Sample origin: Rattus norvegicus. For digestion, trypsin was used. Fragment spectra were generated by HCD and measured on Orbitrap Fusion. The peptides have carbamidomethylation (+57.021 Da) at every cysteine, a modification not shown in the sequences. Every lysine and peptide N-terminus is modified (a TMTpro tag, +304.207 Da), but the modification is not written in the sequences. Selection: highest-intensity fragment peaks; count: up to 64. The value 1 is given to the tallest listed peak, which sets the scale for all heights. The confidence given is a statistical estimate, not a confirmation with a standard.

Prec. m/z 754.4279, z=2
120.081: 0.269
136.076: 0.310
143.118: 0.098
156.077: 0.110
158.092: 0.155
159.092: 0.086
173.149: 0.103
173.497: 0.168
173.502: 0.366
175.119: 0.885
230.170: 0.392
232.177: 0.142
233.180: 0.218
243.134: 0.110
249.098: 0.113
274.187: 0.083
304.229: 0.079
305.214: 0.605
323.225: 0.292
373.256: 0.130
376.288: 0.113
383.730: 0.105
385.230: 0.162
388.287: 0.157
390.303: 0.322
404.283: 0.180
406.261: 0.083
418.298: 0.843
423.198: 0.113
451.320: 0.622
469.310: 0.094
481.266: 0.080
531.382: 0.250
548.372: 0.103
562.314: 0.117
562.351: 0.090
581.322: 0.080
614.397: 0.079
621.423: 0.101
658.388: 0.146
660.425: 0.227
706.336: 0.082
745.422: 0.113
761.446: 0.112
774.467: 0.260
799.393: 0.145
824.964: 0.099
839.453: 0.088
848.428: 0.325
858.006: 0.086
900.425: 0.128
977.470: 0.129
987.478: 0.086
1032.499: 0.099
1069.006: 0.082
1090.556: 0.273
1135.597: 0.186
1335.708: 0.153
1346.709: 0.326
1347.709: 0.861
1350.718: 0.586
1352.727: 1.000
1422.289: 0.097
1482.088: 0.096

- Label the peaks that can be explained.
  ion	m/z
y1 +R	175.12
y2 +V	274.19
y3 +V	373.26
y7	848.43
y8 +E	977.47
y9 +L	1090.56
b1 +L	418.30
b2 +L	531.38
b3 +E	660.43
b4 +N	774.47
b7 +MTE	1135.60
y1-NH3	158.09
a1	390.30
precursor-H2O^2+	745.42
tag ion	305.21

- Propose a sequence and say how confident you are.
  LLENMTEVVR (confident, 99%)

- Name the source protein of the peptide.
  Pyridoxal-dependent decarboxylase domain-containing protein 1 (Pdxdc1, A0A1W2Q6L1), residues 642 to 651.

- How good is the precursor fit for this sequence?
  Referenced to the computed m/z of 754.4273, the error is +0.8 ppm.

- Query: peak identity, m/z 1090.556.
  The peak at m/z 1090.556 is y9: the last 9 residues (LENMTEVVR), charge 1+.